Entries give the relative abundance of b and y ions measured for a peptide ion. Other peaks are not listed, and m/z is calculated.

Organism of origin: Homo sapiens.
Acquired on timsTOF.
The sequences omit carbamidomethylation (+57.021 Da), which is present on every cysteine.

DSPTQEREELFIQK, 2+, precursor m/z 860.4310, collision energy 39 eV
275.171|0.74 <y2>; 535.324|0.63 <y4>; 648.408|0.77 <y5>; 658.268|0.71 <b6>; 1072.454|0.88 <b9>
1185.538|0.71 <b10>; 1332.607|1.00 <b11>; 1445.691|0.50 <b12>; 1573.749|0.35 <b13>

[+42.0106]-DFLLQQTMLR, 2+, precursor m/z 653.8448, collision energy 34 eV
288.203|0.24 <y2>; 305.113|0.79 <b2>; 418.197|0.25 <b3>; 419.243|0.10 <y3>; 520.291|0.15 <y4>
531.281|0.19 <b4>; 648.350|0.41 <y5>; 659.340|0.21 <b5>; 776.408|0.79 <y6>; 787.398|0.11 <b6>
889.492|1.00 <y7>; 1002.576|0.15 <y8>

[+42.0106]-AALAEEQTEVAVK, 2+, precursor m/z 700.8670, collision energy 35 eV
298.176|1.00 <b3>; 317.218|0.50 <y3>; 545.329|0.57 <y5>; 646.377|0.80 <y6>; 985.447|0.57 <b9>
1032.521|0.40 <y9>; 1103.558|0.29 <y10>

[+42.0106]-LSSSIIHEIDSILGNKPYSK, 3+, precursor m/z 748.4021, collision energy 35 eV
397.208|1.00 <y3>; 397.214|0.55 <y7(2+)>; 417.198|0.73 <b4>; 453.756|0.52 <y8(2+)>; 455.237|0.58 <b8(2+)>
494.261|0.19 <y4>; 511.779|0.74 <b9(2+)>; 530.282|0.31 <b5>; 553.814|0.47 <y10(2+)>; 569.293|0.59 <b10(2+)>
612.809|0.61 <b11(2+)>; 622.356|0.57 <y5>; 667.869|0.69 <y12(2+)>; 669.351|0.79 <b12(2+)>; 736.399|0.81 <y6>
780.425|0.19 <b7>; 793.420|0.75 <y7>; 800.920|0.54 <y14(2+)>; 857.462|0.97 <y15(2+)>; 906.504|0.25 <y8>
909.468|0.27 <b8>; 914.004|0.26 <y16(2+)>; 957.520|0.19 <y17(2+)>; 1001.036|0.53 <y18(2+)>; 1022.552|0.14 <b9>
1044.552|0.46 <y19(2+)>; 1049.047|0.80 <b19(2+)>; 1106.620|0.31 <y10>; 1137.579|0.48 <b10>; 1221.647|0.51 <y11>
1224.611|0.65 <b11>; 1334.731|0.28 <y12>; 1337.695|0.34 <b12>; 1600.833|0.27 <y14>

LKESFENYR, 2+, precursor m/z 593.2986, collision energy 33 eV
242.186|0.17 <b2>; 371.229|0.14 <b3>; 452.225|0.29 <y3>; 458.261|0.16 <b4>; 581.268|0.23 <y4>
605.329|0.13 <b5>; 728.336|0.10 <y5>; 815.368|0.42 <y6>; 944.411|1.00 <y7>; 1072.506|0.10 <y8>

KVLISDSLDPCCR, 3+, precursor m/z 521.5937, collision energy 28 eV
296.620|0.41 <y4(2+)>; 328.703|0.14 <b6(2+)>; 335.150|0.23 <y2>; 341.255|0.20 <b3>; 354.134|0.14 <y5(2+)>
454.339|0.15 <b4>; 495.180|0.48 <y3>; 541.371|0.14 <b5>; 592.233|1.00 <y4>; 656.398|0.34 <b6>
707.260|0.58 <y5>; 743.430|0.13 <b7>; 820.344|0.17 <y6>; 856.514|0.16 <b8>; 907.376|0.08 <y7>
971.541|0.09 <b9>

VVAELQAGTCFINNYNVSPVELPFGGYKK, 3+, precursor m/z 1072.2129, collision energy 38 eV
270.181|0.28 <b3>; 399.224|0.62 <b4>; 495.293|0.57 <y4>; 512.308|0.58 <b5>; 617.845|0.58 <y11(2+)>
640.366|0.77 <b6>; 661.361|0.66 <y12(2+)>; 699.382|0.35 <y6>; 710.895|0.61 <y13(2+)>; 711.404|0.57 <b7>
767.917|0.93 <y14(2+)>; 768.425|0.94 <b8>; 796.435|0.32 <y7>; 869.473|0.23 <b9>; 909.519|0.33 <y8>
963.491|0.79 <y17(2+)>; 1029.503|0.24 <b10>; 1038.562|0.58 <y9>; 1173.583|0.25 <y20(2+)>; 1234.683|0.25 <y11>
1252.618|0.59 <y22(2+)>; 1288.136|1.00 <y23(2+)>; 1289.656|0.38 <b12>; 1352.165|0.24 <y24(2+)>; 1408.707|0.23 <y25(2+)>
1473.229|0.46 <y26(2+)>; 1508.747|0.33 <y27(2+)>; 1534.826|0.22 <y14>

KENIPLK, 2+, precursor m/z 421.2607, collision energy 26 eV
357.250|0.93 <y3>; 372.188|0.31 <b3>; 470.334|0.56 <y4>; 485.272|1.00 <b4>; 582.325|0.73 <b5>
584.377|0.52 <y5>; 695.409|0.29 <b6>; 713.419|0.62 <y6>

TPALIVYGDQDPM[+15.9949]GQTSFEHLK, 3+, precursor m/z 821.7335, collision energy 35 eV
199.108|0.62 <b2>; 270.145|0.40 <b3>; 383.229|0.32 <b4>; 397.256|0.30 <y3>; 431.227|0.28 <y7(2+)>
496.313|0.51 <b5>; 523.767|0.30 <y9(2+)>; 526.298|0.19 <y4>; 595.381|0.36 <b6>; 597.285|0.29 <y10(2+)>
645.811|1.00 <y11(2+)>; 673.367|0.29 <y5>; 703.324|0.15 <y12(2+)>; 758.445|0.20 <b7>; 760.399|0.17 <y6>
824.867|0.32 <y14(2+)>; 853.378|0.46 <y15(2+)>; 861.446|0.20 <y7>; 930.493|0.32 <b9>; 934.910|0.32 <y16(2+)>
984.444|0.45 <y17(2+)>; 989.505|0.15 <y8>; 1040.986|0.20 <y18(2+)>; 1046.526|0.23 <y9>; 1058.552|0.17 <b10>
1097.528|0.20 <y19(2+)>; 1133.046|0.19 <y20(2+)>; 1173.579|0.20 <b11>; 1290.615|0.11 <y11>; 1405.642|0.17 <y12>